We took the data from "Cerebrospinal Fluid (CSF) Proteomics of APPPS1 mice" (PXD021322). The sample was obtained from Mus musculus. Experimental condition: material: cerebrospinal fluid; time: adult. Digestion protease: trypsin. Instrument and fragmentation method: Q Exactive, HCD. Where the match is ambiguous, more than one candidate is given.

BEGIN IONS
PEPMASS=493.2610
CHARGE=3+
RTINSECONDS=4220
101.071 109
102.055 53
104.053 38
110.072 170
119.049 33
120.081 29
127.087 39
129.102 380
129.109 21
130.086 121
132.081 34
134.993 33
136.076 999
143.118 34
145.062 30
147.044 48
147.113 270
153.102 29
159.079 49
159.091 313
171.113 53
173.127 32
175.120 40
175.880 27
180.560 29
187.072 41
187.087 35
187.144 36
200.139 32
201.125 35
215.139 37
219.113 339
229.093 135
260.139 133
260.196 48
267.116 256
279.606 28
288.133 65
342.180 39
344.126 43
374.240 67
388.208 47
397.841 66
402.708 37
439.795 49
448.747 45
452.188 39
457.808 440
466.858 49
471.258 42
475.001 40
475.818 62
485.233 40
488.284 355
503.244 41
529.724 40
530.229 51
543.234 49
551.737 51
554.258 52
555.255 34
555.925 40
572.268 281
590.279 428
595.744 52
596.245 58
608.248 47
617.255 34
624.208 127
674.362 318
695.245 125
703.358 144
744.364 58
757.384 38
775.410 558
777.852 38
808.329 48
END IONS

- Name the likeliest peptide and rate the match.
  - KASDTSITWNNLK [firm]

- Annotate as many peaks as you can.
  y6 775.41, b6 590.28, y1-H2O 129.10, y4 488.28, y5 674.36, Imm-W 159.09, b6-H2O 572.27, y1 147.11, b7 703.36, y1-NH3 130.09, y3 374.24, y2 260.20, y6++ 388.21, y4-NH3 471.26, b5 503.24, b5-H2O 485.23, b8++ 402.71, b2 200.14

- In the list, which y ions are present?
  y1, y2, y3, y4, y5 and y6.